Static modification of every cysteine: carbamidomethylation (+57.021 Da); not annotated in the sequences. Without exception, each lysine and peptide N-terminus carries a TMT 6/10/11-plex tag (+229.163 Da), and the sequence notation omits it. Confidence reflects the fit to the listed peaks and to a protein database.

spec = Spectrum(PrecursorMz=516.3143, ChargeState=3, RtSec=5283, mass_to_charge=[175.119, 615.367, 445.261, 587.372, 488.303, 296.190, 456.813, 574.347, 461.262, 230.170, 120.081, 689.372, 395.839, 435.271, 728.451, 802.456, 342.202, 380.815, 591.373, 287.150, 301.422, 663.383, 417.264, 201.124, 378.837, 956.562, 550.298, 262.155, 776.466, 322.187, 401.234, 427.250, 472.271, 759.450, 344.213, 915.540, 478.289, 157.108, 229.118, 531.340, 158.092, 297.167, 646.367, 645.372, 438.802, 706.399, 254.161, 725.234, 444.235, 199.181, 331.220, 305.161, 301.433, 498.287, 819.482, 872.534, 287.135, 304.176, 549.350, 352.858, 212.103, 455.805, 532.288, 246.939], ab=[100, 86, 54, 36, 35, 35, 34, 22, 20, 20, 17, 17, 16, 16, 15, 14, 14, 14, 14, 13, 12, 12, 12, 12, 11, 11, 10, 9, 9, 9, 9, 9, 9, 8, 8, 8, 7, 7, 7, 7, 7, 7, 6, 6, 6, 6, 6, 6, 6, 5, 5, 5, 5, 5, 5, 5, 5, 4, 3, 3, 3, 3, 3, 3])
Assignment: GGTAVILDIFRR
Conf.: 0.99
PTMs: only the fixed ones | Molecular formula: C67[13C]4H120N19[15N]O18 | Error: +1.1 ppm | Cleavages seen: 9 of 11 | From protein: N-terminal EF-hand calcium-binding protein 2 (Necab2, Q91ZP9) | Neutral mass: 1545.921 Da
Annotated peaks:
120.081 F immonium
157.108 y1-18
158.092 y1-17
175.119 y1
201.124 internal LD-28
229.118 internal LD
230.170 cleaved tag
296.190 y4(2+)
304.176 internal FR
331.220 y2
342.202 internal ILD
344.213 b2
417.264 a3
427.250 b3-18
445.261 b3
461.262 y3-17
478.289 y3
498.287 b4-18
532.288 internal DIFR
574.347 y4-17
587.372 a5
591.373 y4
615.367 b5
689.372 y5-17
706.399 y5
728.451 b6
802.456 y6-17
819.482 y6
915.540 y7-17
956.562 b8

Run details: Source organism: Mus musculus. Recorded for this sample: run type: fraction series; material: hippocampus; time: 12 months of age; extract: RIPA-insoluble fraction (8 M urea, 2% SDS); tmt mix: wild type and N40K transgenic; fraction: 33. Cleavage enzyme: trypsin. The peptide ions were fragmented by HCD; the mass spectrometer was Q Exactive HF.